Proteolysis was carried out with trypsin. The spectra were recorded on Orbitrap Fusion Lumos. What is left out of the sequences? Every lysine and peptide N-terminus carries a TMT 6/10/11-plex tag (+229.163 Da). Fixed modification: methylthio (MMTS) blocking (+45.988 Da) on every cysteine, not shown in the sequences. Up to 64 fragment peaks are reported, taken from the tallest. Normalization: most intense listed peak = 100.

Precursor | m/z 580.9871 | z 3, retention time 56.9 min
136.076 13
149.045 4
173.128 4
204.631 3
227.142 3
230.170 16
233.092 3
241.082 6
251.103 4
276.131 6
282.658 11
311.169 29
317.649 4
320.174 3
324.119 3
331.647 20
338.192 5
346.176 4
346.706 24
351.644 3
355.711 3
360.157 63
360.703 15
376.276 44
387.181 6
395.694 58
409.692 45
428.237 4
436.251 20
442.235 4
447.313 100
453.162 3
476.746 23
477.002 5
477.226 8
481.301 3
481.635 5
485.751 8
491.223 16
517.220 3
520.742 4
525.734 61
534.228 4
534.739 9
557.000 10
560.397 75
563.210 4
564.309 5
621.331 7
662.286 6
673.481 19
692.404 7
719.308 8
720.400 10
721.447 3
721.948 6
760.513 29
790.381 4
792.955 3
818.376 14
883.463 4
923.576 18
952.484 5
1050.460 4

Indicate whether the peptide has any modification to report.
Yes, it is modified: phosphorylation on S1.

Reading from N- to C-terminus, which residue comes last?
It is lysine (K).

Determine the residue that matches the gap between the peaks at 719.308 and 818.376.
With a residue mass of 99.068, valine (V) matches the gap of 99.068.

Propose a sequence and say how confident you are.
S(+79.97)HQGVYSLLAK, probability 99%

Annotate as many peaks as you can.
136.076 = imm. Y, 230.170 = intact tag, 233.092 = int. YS-H2O, 251.103 = int. YS, 282.658 = b3-H3PO4++, 311.169 = b4-H3PO4++, 331.647 = b3++, 351.644 = b4-NH3++, 360.157 = b4++, 360.703 = b5-H3PO4++, 376.276 = y1, 409.692 = b5++, 436.251 = b2-H3PO4, 442.235 = b6-H3PO4++, 447.313 = y2, 485.751 = b7-H3PO4++, 491.223 = b6++, 525.734 = b7-H2O++, 534.228 = b2, 534.739 = b7++, 560.397 = y3, 564.309 = b3-H3PO4, 621.331 = b4-H3PO4, 662.286 = b3, 673.481 = y4, 719.308 = b4, 720.400 = b5-H3PO4, 760.513 = y5, 790.381 = a5, 818.376 = b5, 883.463 = b6-H3PO4, 923.576 = y6, 1050.460 = b7-H2O

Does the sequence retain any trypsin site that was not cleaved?
It has none.

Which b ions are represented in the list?
b2, b3, b4, b5, b6 and b7.

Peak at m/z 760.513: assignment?
Assignment for m/z 760.513: y5, i.e. the last 5 residues (SLLAK), charge 1+.